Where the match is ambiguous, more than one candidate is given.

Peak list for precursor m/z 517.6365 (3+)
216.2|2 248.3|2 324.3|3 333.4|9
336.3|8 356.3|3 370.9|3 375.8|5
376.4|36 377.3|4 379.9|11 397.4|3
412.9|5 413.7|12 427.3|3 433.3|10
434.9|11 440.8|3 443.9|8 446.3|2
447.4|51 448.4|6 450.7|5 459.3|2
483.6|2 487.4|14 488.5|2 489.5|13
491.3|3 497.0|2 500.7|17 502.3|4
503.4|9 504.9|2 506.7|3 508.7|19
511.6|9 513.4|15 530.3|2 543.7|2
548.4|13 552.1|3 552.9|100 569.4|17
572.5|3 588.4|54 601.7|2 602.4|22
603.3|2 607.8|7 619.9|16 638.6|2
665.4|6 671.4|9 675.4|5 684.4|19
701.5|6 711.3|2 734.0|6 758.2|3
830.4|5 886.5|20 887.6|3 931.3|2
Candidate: [+229.1629]-VNEVSQFAAK[+229.1629]
Chance of being right: 0.99
Formula: C64[13C]8H117N15[15N]2O20
Calculated mass: 1549.8870 Da
Source protein: Spectrin alpha chain, non-erythrocytic 1 (Sptan1, P16546)
Position in protein: 205-214
Precursor neutral mass: 1549.888 Da
Marked peaks:
216.2|2[none] 248.3|2[none] 324.3|3[none] 333.4|9[y4 2+]
336.3|8[none] 356.3|3[none] 370.9|3[none] 375.8|5[none]
376.4|36[y1] 377.3|4[y1 M+1] 379.9|11[b5 2+] 397.4|3[y5 2+]
412.9|5[none] 413.7|12[none] 427.3|3[none] 433.3|10[none]
434.9|11[b6-H2O 2+] 440.8|3[y6 2+] 443.9|8[b6 2+] 446.3|2[none]
447.4|51[y2] 448.4|6[y2 M+1] 450.7|5[none] 459.3|2[none]
483.6|2[none] 487.4|14[none] 488.5|2[none] 489.5|13[none]
491.3|3[none] 497.0|2[none] 500.7|17[none] 502.3|4[none]
503.4|9[none] 504.9|2[none] 506.7|3[none] 508.7|19[none]
511.6|9[parent-H2O 3+] 513.4|15[none] 530.3|2[none] 543.7|2[none]
548.4|13[none] 552.1|3[none] 552.9|100[b8 2+] 569.4|17[none]
572.5|3[b3] 588.4|54[b9 2+] 601.7|2[none] 602.4|22[none]
603.3|2[none] 607.8|7[none] 619.9|16[none] 638.6|2[none]
665.4|6[y4] 671.4|9[b4] 675.4|5[none] 684.4|19[none]
701.5|6[none] 711.3|2[none] 734.0|6[none] 758.2|3[none]
830.4|5[none] 886.5|20[b6] 887.6|3[b6 M+1] 931.3|2[none]

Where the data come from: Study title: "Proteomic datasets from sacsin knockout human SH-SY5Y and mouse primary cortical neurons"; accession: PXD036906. Taxon: Mus musculus. Protein digestion was performed with trypsin. Peptides were fragmented with CID. Expect fragment mass errors of up to 0.5 m/z.